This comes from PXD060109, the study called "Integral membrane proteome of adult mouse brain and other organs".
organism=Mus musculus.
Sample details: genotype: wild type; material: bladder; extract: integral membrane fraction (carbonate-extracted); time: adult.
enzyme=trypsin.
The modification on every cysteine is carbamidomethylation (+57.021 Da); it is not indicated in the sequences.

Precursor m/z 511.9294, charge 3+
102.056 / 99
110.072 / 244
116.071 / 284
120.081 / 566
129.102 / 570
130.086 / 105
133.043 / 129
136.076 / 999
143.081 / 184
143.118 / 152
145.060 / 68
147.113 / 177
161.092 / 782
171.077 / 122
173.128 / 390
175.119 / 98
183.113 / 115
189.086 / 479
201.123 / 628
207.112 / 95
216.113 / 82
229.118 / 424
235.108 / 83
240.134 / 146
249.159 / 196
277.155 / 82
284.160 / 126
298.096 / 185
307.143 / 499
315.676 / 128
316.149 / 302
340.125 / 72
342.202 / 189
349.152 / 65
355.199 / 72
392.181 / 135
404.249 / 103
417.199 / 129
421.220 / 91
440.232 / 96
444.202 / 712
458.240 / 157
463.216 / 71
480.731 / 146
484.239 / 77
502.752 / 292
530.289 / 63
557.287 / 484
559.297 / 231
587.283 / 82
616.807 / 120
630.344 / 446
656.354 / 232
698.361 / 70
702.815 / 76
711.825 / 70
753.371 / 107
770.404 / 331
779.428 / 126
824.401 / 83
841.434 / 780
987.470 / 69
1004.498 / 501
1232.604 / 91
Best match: TSLDLYANVIHCK
Confidence: 99%
Runners-up: none
Molecular formula: C67H108N18O21S | Share of listed intensity explained: 77% | Bonds covered: 11 of 12 | Order taken from the database: T1-S2
Peaks accounted for:
imm(H): 110.07
y(1)-H2O: 129.10
y(1)-NH3: 130.09
imm(C(cam)): 133.04
imm(Y): 136.08
y(1): 147.11
a(2): 161.09
b(2)-H2O: 171.08
internal-SL-CO: 173.13
internal-SL-H2O: 183.11
b(2): 189.09
internal-SL: 201.12
internal-YA-CO: 207.11
internal-LD: 229.12
internal-YA: 235.11
internal-LY-CO: 249.16
internal-LY: 277.16
b(3)-H2O: 284.16
internal-HC: 298.10
y(2): 307.14
internal-SLD: 316.15
internal-LDL: 342.20
internal-YAN: 349.15
internal-DLY: 392.18
b(4): 417.20
y(7)²⁺: 421.22
y(3): 444.20
internal-DLYA: 463.22
y(8)²⁺: 502.75
y(4): 557.29
y(9)²⁺: 559.30
y(10)²⁺: 616.81
y(5): 656.35
y(6)-NH3: 753.37
y(6): 770.40
y(7)-NH3: 824.40
y(7): 841.43
y(8)-NH3: 987.47
y(8): 1004.50
y(10): 1232.60